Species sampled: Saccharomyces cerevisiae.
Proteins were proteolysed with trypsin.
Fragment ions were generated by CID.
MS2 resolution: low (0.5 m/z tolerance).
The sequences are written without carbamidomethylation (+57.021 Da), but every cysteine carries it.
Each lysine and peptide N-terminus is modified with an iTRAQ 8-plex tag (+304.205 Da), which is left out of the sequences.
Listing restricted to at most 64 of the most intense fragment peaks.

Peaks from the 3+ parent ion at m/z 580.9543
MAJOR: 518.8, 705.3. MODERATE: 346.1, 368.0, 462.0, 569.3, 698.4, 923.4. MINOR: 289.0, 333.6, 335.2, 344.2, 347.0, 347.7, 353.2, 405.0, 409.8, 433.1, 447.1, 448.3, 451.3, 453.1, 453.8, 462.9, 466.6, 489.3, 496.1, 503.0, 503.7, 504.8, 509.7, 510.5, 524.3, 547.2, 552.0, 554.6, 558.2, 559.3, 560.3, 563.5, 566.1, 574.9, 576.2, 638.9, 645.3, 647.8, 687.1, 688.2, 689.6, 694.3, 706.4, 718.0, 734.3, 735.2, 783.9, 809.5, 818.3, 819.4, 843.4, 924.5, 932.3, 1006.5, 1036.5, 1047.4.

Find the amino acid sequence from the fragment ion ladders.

A precursor at m/z 580.9543 with charge 3+ means a neutral mass of 1739.841 Da.

y series, read from the C-terminus, beginning at water plus a proton (19.018):
y? 346.1: +327.1 = an unread stretch
y? 447.1: +101.0 = T
y? 705.3: +258.2 = possibly E + E
y? 818.3: +113.0 = L/I
y? 932.3: +114.0 = N
y? 1047.4: +115.1 = D
The whole peptide (MH+) lies 693.4 above the last y ion, matching an unread stretch

b series, reading in from the N-terminus, initial value a proton (1.007):
b1 433.1: +432.1 = Q with the terminal +304.21
b2 547.2: +114.1 = N
b3 694.3: +147.1 = F
b5 923.4: +229.1 = possibly D + N, or Q + T
b6 1036.5: +113.1 = L/I

Partial sequence: QNFDNL{258.2}T{327.1}. L stands for leucine or isoleucine, which have the same mass.

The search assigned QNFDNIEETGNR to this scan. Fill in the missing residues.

EE weighs 258.085, for the gap of 258.2.
GNR weighs 327.166, for the gap of 327.1.
The whole peptide comes to 1739.838 Da, against 1739.841 measured.

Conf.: very high, 99%
Fragment assignments: y3 = 346.1, y6^2+ = 353.2, y7^2+ = 409.8, b1 = 433.1, y4 = 447.1, y4 13C = 448.3, b6^2+ = 518.8, b2 = 547.2, y5-H2O = 558.2, b8^2+ = 647.8, b3 = 694.3, b9^2+ = 698.4, y6 = 705.3, y6 13C = 706.4, y7 = 818.3, y7 13C = 819.4, b5 = 923.4, b5 13C = 924.5, y8 = 932.3, b6 = 1036.5, y9 = 1047.4